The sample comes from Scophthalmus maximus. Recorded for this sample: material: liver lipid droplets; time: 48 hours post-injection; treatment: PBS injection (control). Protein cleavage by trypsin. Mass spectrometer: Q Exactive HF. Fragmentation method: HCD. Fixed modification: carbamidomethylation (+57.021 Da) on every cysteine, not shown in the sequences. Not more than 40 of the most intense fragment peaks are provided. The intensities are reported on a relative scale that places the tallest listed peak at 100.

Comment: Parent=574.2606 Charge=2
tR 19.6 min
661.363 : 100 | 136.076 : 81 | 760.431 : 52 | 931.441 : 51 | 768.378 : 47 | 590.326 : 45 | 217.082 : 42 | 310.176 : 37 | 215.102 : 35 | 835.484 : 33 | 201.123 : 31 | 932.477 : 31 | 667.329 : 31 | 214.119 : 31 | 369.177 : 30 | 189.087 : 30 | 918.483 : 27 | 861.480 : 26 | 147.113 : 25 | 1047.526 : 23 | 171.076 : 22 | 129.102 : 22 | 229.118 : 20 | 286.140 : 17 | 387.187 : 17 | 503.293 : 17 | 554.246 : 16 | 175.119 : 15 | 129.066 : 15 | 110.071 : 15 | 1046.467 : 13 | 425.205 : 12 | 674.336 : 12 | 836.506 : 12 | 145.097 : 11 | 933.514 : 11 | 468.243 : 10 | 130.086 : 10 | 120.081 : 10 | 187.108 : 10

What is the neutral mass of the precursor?
In daltons, 1146.507, from (m/z − 1.00728) × 2.

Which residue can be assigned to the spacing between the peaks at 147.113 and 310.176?
The match is tyrosine (Y): gap 163.063, residue mass 163.063.

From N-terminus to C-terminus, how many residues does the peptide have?
The peptide is 9 residues long.

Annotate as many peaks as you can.
147.113: y1, 310.176: y2, 425.205: y3, 554.246: y4, 667.329: y5, 768.378: y6, 931.441: y7, 1046.467: y8, 217.082: b2, 129.102: y1-H2O, 130.086: y1-NH3, 189.087: a2, 136.076: Y immonium

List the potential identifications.
TDYTLEDYK, 99%
Probably co-isolated: VDATVASGLASR, charge 2, m/z 573.81; its peaks: 175.119: y1, 215.102: b2, 286.140: b3, 387.187: b4, 503.293: y5, 590.326: y6, 661.363: y7, 760.431: y8, 861.480: y9